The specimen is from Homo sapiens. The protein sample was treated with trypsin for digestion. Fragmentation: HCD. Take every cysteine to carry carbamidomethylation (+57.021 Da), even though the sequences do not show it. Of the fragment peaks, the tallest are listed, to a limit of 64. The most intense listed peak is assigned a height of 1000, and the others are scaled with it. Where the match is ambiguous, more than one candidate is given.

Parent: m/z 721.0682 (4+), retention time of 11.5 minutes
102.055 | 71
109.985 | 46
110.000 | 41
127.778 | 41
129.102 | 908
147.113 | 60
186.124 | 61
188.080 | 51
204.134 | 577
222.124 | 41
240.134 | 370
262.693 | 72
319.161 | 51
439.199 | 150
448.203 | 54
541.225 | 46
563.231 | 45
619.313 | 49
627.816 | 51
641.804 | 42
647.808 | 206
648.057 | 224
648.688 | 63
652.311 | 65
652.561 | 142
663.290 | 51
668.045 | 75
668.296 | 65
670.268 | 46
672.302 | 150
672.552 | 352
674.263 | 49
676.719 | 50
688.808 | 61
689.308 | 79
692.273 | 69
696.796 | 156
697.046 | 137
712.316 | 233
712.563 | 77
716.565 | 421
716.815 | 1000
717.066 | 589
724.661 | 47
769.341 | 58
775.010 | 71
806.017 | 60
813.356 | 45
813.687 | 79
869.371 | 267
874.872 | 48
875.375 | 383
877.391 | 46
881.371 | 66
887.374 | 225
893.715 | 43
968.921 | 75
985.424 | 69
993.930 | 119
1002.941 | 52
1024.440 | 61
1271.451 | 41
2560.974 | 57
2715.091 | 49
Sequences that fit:
1. EKGEDEKEEEDRKETGDGKEN[Deamidated]EDGK (prob. 0.99)
Modified residues: deamidation on N21
Precursor mass error: +1.9 ppm
Share of listed intensity explained: 61%
Bond coverage: 12 of 24
Taxon: Homo sapiens
Observed mass: 2880.244 Da
Peak assignments:
| m/z | ion |
|---|---|
| 716.815 | precursor-NH3(4+) |
| 129.102 | y1-H2O |
| 717.066 | precursor-NH3(4+) M+1 |
| 204.134 | y2 |
| 716.565 | precursor-H2O(4+) |
| 875.375 | y23(3+) |
| 240.134 | b2-H2O |
| 439.199 | y8(2+) |
| 993.930 | b17-H2O(2+) |
| 813.687 | y21(3+) M+1 |
| 968.921 | y17(2+) |
| 102.055 | a1 |
| 775.010 | y20(3+) |
| 692.273 | y6 |
| 688.808 | y24(4+) |
| 186.124 | y2-H2O |
| 1024.440 | y18-H2O(2+) |
| 147.113 | y1 |
| 448.203 | y4 |
| 1002.941 | b17(2+) |
| 319.161 | y3 |
| 674.263 | y6-H2O |
| 877.391 | y8 |
| 670.268 | b6-H2O |
| 541.225 | b5-H2O |
| 563.231 | y5 |
| 813.356 | y21(3+) |